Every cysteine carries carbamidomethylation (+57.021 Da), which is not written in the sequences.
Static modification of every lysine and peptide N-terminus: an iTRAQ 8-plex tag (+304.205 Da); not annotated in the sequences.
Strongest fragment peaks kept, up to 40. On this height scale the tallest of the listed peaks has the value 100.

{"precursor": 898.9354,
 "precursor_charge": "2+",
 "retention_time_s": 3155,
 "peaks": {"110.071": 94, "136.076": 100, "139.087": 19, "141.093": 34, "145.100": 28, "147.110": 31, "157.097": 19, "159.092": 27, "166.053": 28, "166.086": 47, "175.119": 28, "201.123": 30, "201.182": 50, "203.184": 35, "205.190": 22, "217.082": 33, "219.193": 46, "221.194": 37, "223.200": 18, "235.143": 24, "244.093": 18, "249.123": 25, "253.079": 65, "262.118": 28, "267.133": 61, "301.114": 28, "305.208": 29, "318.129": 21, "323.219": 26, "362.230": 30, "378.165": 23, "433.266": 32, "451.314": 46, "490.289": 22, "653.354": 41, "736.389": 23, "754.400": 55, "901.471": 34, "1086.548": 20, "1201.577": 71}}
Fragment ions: 166.086 (y1 +F), 267.133 (y2 +T), 362.230 (b1 +G), 433.266 (b2 +A), 490.289 (b3 +G), 653.354 (b4 +Y), 754.400 (b5 +T), 901.471 (b6 +F), 1086.548 (b8 +GQ), 1201.577 (b9 +D), 249.123 (y2-H2O), 378.165 (y3-H2O), 736.389 (b5-H2O), 201.123 (internal-IS), 217.082 (internal-SE), 244.093 (internal-QD), 301.114 (internal-GQD), 318.129 (internal-SET), 136.076 (immonium Y)
Likeliest peptide: GAGYTFGQDISETF, probability 0.99
Modified residues: only the fixed ones; Formula: C74[13C]7H117N18[15N]O27; Precursor error: -0.5 ppm; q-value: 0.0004; Species: Penaeus vannamei; Measured neutral mass: 1795.856 Da

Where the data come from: In terms of species, the sample is from Penaeus vannamei. The protease used was trypsin. Tandem mass spectra were obtained on Q Exactive HF.